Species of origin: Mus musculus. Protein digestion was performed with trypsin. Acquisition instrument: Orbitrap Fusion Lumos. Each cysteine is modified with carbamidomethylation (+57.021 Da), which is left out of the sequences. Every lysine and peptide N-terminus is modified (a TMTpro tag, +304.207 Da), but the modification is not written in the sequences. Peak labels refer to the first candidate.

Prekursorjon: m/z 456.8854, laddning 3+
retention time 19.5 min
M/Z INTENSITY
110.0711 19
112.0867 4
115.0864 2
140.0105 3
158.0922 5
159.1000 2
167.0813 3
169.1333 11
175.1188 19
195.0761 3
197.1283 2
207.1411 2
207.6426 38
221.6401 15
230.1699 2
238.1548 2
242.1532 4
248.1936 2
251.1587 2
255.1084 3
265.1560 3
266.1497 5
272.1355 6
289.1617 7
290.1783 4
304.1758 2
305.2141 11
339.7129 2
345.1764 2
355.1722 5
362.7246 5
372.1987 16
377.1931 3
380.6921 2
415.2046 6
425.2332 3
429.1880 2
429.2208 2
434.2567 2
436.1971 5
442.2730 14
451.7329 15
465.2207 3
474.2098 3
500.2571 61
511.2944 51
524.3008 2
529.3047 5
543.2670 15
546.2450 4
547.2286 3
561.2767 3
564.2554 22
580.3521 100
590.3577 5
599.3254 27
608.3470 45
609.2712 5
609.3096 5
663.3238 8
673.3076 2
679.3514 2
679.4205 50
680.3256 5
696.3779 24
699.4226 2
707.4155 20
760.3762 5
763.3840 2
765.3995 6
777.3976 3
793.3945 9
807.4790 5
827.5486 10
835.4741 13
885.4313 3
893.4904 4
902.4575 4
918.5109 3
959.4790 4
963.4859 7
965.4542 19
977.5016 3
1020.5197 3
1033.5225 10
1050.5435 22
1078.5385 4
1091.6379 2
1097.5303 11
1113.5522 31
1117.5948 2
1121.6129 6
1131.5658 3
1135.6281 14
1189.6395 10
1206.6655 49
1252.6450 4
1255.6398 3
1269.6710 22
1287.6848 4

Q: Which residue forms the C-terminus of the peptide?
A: Arginine, written R.

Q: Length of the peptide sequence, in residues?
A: Peptide length = 8 residues.

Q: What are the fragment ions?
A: 175.1188 -> y1, 289.1617 -> y2, 436.1971 -> y3, 564.2554 -> y4, 663.3238 -> y5, 760.3762 -> y6, 380.6921 -> y6^2, 442.2730 -> b1, 221.6401 -> b1^2, 609.2712 -> b2, 158.0922 -> y1-NH3, 272.1355 -> y2-NH3, 372.1987 -> y3-CH4SO, 500.2571 -> y4-CH4SO, 546.2450 -> y4-H2O, 547.2286 -> y4-NH3, 599.3254 -> y5-CH4SO, 696.3779 -> y6-CH4SO, 415.2046 -> y7-H3PO4^2, 511.2944 -> b2-H3PO4, 608.3470 -> b3-H3PO4, 707.4155 -> b4-H3PO4, 835.4741 -> b5-H3PO4, 110.0711 -> imm H, 112.0867 -> imm R-NH3, 305.2141 -> cleaved tag

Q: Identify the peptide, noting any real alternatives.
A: HS[+79.9663]PVQM[+15.9949]NR (very strong)